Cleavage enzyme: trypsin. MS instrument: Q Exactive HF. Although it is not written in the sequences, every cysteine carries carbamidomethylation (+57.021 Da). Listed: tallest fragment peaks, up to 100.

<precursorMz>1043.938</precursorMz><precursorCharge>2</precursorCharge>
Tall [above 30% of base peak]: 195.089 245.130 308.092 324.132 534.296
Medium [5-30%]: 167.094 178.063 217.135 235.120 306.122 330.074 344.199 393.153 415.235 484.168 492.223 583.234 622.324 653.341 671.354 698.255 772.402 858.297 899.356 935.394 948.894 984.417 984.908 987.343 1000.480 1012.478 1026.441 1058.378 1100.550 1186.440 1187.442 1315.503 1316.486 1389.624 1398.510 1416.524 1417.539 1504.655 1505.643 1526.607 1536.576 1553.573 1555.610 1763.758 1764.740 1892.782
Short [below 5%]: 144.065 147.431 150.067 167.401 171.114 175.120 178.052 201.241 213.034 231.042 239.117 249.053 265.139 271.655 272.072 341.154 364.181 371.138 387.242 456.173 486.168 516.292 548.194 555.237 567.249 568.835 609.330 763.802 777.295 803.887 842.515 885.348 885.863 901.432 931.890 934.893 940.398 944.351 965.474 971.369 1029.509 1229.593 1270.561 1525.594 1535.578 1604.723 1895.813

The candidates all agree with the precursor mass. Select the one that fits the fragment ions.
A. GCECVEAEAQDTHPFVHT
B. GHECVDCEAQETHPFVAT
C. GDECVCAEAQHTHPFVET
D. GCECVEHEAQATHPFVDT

It's B: GHECVDCEAQETHPFVAT. Tally of matched b and y ions: 2 for A, 26 for B, 1 for C and 2 for D.

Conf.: 0.99
Annotation: 534.296 y(5); 671.354 y(6) +H; 772.402 y(7) +T; 901.432 y(8) +E; 1029.509 y(9) +Q; 1100.550 y(10) +A; 1229.593 y(11) +E; 1389.624 y(12) +C; 1504.655 y(13) +D; 1763.758 y(15) +CV; 1892.782 y(16) +E; 195.089 b(2) +GH; 324.132 b(3) +E; 484.168 b(4) +C; 583.234 b(5) +V; 698.255 b(6) +D; 858.297 b(7) +C; 987.343 b(8) +E; 1058.378 b(9) +A; 1186.440 b(10) +Q; 1315.503 b(11) +E; 1416.524 b(12) +T; 1553.573 b(13) +H; 777.295 b(13)++; 899.356 b(15)++ +PF; 948.894 b(16)++ +V; 984.417 b(17)++ +A; 516.292 y(5)-H2O; 653.341 y(6)-H2O; 1012.478 y(9)-NH3; 306.122 b(3)-H2O; 1398.510 b(12)-H2O; 1535.578 b(13)-H2O; 1536.576 b(13)-NH3; 940.398 b(16)-NH3++; 167.094 a(2); 456.173 a(4); 555.237 a(5); 1525.594 a(13); 171.114 int VA; 217.135 int PF-CO; 235.120 int HP; 239.117 int TH; 245.130 int PF; 344.199 int PFV; 415.235 int PFVA; 1187.442 b(10) isotope; 1417.539 b(12) isotope; 1526.607 a(13) isotope